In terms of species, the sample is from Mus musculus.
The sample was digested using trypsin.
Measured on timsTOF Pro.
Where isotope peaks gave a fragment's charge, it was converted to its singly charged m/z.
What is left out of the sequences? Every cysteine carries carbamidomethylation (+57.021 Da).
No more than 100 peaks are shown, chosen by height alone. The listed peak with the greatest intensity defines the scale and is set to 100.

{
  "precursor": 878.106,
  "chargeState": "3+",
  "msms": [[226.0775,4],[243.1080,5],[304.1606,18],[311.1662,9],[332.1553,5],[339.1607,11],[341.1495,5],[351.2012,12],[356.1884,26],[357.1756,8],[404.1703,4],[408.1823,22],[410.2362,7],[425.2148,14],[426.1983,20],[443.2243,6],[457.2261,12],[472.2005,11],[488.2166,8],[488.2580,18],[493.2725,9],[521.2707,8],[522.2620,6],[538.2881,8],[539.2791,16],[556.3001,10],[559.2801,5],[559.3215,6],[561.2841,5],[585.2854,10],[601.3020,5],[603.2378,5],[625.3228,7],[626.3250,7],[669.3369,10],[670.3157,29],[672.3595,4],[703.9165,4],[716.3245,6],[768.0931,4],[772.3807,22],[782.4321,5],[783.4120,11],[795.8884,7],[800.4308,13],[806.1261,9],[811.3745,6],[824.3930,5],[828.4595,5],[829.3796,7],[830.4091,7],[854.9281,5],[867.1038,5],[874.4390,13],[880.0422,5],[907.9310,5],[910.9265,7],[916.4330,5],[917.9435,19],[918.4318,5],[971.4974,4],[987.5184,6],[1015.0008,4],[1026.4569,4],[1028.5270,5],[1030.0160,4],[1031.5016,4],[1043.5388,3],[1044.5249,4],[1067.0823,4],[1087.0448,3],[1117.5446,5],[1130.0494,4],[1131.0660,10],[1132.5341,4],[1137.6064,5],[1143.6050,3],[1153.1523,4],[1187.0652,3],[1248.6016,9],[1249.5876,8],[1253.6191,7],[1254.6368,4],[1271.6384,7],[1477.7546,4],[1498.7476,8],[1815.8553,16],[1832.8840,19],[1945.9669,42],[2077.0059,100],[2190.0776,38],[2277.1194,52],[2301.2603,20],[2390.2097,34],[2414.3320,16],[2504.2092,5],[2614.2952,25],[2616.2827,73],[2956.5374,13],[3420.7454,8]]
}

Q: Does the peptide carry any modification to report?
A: No, nothing to report.

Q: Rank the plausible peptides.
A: QNLSIMIQDLDIMMLTFHHFGK [0.99]

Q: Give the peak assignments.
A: 226.0775 b2-17, 243.1080 b2, 339.1607 b3-17, 351.2012 y3, 356.1884 b3, 357.1756 int(IQD), 425.2148 b4-18, 426.1983 b4-17, 443.2243 b4, 457.2261 int(DLDI), 472.2005 int(QDLD), 488.2166 int(MIQD), 488.2580 y4, 538.2881 b5-18, 539.2791 b5-17, 556.3001 b5, 559.2801 y9^2, 625.3228 y5, 669.3369 b6-18, 670.3157 b6-17, 772.3807 y6, 782.4321 b7-18, 783.4120 b7-17, 800.4308 b7, 907.9310 y15-18^2, 1030.0160 y17-18^2, 1043.5388 b9, 1087.0448 y18-17^2, 1117.5446 y9, 1130.0494 y19-18^2, 1132.5341 b19-18^2, 1248.6016 y10, 1253.6191 b11-18, 1271.6384 b11, 1498.7476 b13-17, 1815.8553 y15-17, 1832.8840 y15, 1945.9669 y16, 2077.0059 y17, 2190.0776 y18, 2277.1194 y19, 2390.2097 y20, 2504.2092 y21

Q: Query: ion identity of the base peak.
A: m/z 2077.0059 is labelled y17, which refers to the last 17 residues (MIQDLDIMMLTFHHFGK), charge 1+.